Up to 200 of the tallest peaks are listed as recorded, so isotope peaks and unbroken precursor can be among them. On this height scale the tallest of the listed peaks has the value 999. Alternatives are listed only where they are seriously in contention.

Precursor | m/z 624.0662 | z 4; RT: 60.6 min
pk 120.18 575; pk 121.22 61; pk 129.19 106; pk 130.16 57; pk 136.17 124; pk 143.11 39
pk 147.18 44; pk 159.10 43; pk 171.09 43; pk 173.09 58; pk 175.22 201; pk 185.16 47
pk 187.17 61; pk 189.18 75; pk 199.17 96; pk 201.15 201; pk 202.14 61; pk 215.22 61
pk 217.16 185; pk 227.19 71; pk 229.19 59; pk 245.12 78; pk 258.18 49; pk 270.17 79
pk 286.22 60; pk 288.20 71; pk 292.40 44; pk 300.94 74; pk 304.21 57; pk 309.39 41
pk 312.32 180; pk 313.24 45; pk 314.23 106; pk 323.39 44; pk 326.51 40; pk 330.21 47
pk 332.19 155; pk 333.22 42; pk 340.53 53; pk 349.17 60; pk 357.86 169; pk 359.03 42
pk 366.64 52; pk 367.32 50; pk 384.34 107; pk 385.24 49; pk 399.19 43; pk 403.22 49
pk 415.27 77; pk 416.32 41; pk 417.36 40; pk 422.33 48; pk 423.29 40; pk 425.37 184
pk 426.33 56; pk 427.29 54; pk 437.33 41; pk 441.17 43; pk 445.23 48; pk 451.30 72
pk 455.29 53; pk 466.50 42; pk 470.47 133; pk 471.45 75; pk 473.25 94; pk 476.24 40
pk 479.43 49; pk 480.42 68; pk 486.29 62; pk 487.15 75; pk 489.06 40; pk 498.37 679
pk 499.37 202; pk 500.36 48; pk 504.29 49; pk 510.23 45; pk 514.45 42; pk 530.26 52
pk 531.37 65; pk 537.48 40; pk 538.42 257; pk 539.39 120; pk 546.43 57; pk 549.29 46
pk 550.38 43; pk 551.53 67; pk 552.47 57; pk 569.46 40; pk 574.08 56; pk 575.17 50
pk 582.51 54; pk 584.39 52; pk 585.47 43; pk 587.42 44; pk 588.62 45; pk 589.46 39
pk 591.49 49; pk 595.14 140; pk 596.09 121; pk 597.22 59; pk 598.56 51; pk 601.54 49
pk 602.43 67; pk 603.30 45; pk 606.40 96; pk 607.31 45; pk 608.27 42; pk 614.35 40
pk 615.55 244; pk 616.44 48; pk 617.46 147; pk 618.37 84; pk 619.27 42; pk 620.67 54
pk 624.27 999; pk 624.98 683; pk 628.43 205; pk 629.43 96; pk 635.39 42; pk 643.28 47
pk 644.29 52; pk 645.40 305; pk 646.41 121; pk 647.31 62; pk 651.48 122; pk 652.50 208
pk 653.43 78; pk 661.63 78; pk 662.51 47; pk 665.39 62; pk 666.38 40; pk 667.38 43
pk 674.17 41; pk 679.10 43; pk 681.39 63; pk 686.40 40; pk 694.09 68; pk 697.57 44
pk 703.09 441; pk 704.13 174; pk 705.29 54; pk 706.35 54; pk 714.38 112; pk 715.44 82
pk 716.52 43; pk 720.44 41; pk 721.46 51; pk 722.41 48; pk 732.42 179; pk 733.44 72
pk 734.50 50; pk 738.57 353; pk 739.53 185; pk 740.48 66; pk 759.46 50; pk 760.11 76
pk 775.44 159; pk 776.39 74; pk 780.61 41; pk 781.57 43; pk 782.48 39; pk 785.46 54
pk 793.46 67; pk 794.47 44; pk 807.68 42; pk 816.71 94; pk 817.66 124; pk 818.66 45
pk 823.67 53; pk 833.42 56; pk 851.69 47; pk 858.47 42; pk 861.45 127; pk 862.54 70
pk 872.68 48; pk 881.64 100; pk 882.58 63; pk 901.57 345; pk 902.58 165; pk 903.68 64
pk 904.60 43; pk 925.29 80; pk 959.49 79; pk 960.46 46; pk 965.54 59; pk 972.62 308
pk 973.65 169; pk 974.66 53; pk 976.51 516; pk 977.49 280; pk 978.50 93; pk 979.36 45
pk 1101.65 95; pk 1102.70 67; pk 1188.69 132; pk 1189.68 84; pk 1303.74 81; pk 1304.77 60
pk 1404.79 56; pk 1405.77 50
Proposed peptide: RINNFSEDITDSEAYSILLHR
Estimated confidence: 0.99
Bonds covered: 19 of 20
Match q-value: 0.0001
From protein: Calponin-homology (CH) domain-containing protein (A0A913YPS9)
Location: 121-141
Protein's organism: Exaiptasia diaphana
Observed mass: 2492.236 Da
Residues whose order the peaks leave open: R1-I2
Fragment ions: 120.18 is immonium F | 129.19 is a1 | 136.17 is immonium Y | 175.22 is y1 | 270.17 is b2 | 312.32 is y2 | 384.34 is b3 | 425.37 is y3 | 426.33 is y3 iso1 | 498.37 is b4 | 499.37 is b4 iso1 | 538.42 is y4 | 539.39 is y4 iso1 | 551.53 is y9^2 | 595.14 is y10^2 | 617.46 is a5 or y16^3 | 628.43 is b5-NH3 | 629.43 is b5-NH3 iso1 | 645.40 is b5 | 646.41 is b5 iso1 | 651.48 is y5 | 652.50 is y11^2 | 703.09 is y12^2 | 714.38 is b6-H2O | 721.46 is y6-NH3 | 732.42 is b6 | 733.44 is b6 iso1 | 738.57 is y6 | 739.53 is y6 iso1 | 759.46 is y13^2 | 861.45 is b7 | 862.54 is b7 iso1 | 881.64 is y15^2 | 901.57 is y7 | 902.58 is y7 iso1 | 925.29 is y16^2 | 959.49 is b8-NH3 | 960.46 is b8-NH3 iso1 | 972.62 is y8 | 973.65 is y8 iso1 | 976.51 is b8 | 977.49 is b8 iso1 | 1101.65 is y9 | 1102.70 is y9 iso1 | 1188.69 is y10 | 1189.68 is y10 iso1 | 1303.74 is y11 | 1304.77 is y11 iso1 | 1404.79 is y12 | 1405.77 is y12 iso1

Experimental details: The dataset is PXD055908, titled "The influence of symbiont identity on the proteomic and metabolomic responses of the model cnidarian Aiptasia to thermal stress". Species sampled: Exaiptasia diaphana. Sample details: material: host tissue fraction (symbionts removed). Protein digestion was performed with trypsin. Run on Orbitrap Fusion Lumos, fragmented with HCD. Fragment tolerance: 0.5 m/z.